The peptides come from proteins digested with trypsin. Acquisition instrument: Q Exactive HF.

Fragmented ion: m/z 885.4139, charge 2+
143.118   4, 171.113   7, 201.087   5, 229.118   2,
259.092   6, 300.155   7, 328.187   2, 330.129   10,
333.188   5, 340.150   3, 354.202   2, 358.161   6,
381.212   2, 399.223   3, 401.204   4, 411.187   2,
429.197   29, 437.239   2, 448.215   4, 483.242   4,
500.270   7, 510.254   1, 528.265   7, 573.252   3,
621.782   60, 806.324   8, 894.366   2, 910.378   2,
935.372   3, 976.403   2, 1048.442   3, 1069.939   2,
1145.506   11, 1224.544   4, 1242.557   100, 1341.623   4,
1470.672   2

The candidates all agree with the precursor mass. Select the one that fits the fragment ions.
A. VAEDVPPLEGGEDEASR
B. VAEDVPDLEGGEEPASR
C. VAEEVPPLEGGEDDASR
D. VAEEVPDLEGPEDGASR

C

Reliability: 99%
Fragment matches: 333.19 = y3 | 448.22 = y4 | 806.32 = y8 | 935.37 = y9 | 1048.44 = y10 | 1145.51 = y11 | 573.25 = y11(2+) | 1242.56 = y12 | 621.78 = y12(2+) | 1341.62 = y13 | 1470.67 = y14 | 171.11 = b2 | 300.16 = b3 | 429.20 = b4 | 528.27 = b5 | 1224.54 = y12-18 | 411.19 = b4-18 | 510.25 = b5-18 | 143.12 = a2 | 401.20 = a4 | 500.27 = a5 | 201.09 = int(AE) | 229.12 = int(EV) | 259.09 = int(EE) | 330.13 = int(AEE) | 340.15 = int(EEV-18) | 358.16 = int(EEV) | 437.24 = int(PPLE)